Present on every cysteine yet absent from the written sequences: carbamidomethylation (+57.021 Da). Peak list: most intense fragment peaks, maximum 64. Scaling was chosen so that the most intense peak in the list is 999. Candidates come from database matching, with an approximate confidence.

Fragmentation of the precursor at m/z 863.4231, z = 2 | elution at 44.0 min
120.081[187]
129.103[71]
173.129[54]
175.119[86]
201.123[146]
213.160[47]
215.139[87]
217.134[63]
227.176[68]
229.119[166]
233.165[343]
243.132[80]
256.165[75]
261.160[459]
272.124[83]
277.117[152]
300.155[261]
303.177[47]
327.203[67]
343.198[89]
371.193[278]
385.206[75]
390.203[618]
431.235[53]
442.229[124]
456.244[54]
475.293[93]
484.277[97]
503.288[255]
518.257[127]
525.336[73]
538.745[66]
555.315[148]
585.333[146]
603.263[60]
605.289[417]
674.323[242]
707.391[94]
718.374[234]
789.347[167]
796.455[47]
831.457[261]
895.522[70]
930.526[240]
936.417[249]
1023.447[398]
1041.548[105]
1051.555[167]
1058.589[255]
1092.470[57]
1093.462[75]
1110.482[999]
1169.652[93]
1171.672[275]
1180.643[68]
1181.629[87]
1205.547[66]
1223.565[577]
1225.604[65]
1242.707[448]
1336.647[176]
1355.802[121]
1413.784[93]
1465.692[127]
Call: LFEILSSFDNEQQR
Estimated confidence: 0.99
Modified residues: none
Molecular formula: C76H116N20O26
Calculated mass: 1724.8370 Da
Backbone bonds with an ion: 11 of 13
Species: Homo sapiens
Neutral mass: 1724.832 Da
Order taken from the database: L1-F2, N10-E11
Annotation:
- 175.119: y1
- 303.177: y2
- 431.235: y3
- 674.323: y5
- 789.347: y6
- 936.417: y7
- 1023.447: y8
- 1110.482: y9
- 1223.565: y10
- 1336.647: y11
- 1465.692: y12
- 261.160: b2
- 390.203: b3
- 503.288: b4
- 1092.470: y9-H2O
- 1093.462: y9-NH3
- 1205.547: y10-H2O
- 233.165: a2
- 475.293: a4
- 173.129: internal-LS-CO
- 201.123: internal-LS
- 215.139: internal-EI-CO
- 227.176: internal-IL
- 243.132: internal-EI
- 277.117: internal-FE
- 120.081: immonium F
Apparently also in the isolation window: VEAAIALQVLISNQEK [z=2] - b2 229.119, b3 300.155, b4 371.193, b5 484.277, y4 518.257, b6 555.315, y5 605.289, y6 718.374, b8 796.455, y7 831.457, b9 895.522, y8 930.526, y9 1058.589, y10 1171.672, y11 1242.707

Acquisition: Origin (species): Homo sapiens. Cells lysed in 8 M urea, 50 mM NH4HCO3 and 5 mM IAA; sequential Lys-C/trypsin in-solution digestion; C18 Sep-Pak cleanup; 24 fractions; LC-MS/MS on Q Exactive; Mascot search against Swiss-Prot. Sample details: run type: fraction series; strain: Hep3B; material: cells; health: hepatocellular carcinoma; method: Q Exactive, data-dependent LC-MS/MS; fraction: fraction 15. Method used for fragmentation: HCD.